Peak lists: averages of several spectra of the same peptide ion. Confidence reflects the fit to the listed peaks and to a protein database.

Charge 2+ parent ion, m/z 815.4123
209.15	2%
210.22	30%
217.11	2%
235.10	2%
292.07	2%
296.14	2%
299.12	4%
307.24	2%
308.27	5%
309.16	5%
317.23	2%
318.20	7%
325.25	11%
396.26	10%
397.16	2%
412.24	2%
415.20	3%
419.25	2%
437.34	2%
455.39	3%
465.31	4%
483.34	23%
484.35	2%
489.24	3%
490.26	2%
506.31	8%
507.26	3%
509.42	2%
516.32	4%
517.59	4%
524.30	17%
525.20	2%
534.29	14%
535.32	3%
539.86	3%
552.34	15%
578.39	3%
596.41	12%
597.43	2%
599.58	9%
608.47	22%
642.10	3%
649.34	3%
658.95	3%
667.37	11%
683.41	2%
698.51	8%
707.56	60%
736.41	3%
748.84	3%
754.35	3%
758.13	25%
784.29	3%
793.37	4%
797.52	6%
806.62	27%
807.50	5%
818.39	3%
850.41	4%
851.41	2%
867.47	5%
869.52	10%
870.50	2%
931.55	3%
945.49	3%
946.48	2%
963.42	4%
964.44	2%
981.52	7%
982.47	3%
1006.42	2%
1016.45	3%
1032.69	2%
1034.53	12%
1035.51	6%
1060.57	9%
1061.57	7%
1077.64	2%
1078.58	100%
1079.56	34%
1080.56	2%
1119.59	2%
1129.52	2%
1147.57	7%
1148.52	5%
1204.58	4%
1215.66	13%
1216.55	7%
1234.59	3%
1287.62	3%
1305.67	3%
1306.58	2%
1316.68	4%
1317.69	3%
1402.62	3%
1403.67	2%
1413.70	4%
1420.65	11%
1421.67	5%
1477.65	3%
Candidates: {"DTPTHPNSLAL(+6)SADGK": "99%"}
Modified residues: a heavy SILAC label on L11 | Bond coverage: 10 of 15
Identified fragments: 596.41 = y6 | 667.37 = y7 +A | 867.47 = y9 +SL | 981.52 = y10 +N | 1078.58 = y11 +P | 539.86 = y11 2+ | 1215.66 = y12 +H | 608.47 = y12 2+ | 1316.68 = y13 +T | 1413.70 = y14 +P | 707.56 = y14 2+ | 758.13 = y15 2+ +T | 217.11 = b2 +DT | 415.20 = b4 +PT | 552.34 = b5 +H | 850.41 = b8 +PNS | 963.42 = b9 +L | 1034.53 = b10 +A | 578.39 = y6-H2O | 1060.57 = y11-H2O | 599.58 = y12-H2O 2+ | 296.14 = b3-H2O | 534.29 = b5-H2O | 945.49 = b9-H2O | 1016.45 = b10-H2O | 524.30 = a5 | 806.62 = precursor-H2O 2+ | 535.32 = b5-H2O 13C | 597.43 = y6 13C | 851.41 = b8 13C | 982.47 = y10 13C | 1035.51 = b10 13C | 1079.56 = y11 13C | 1216.55 = y12 13C | 1317.69 = y13 13C

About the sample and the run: The sample material stems from Escherichia coli. Fragmentation was done with HCD. Low-resolution MS/MS; allow 0.5 m/z on fragment masses.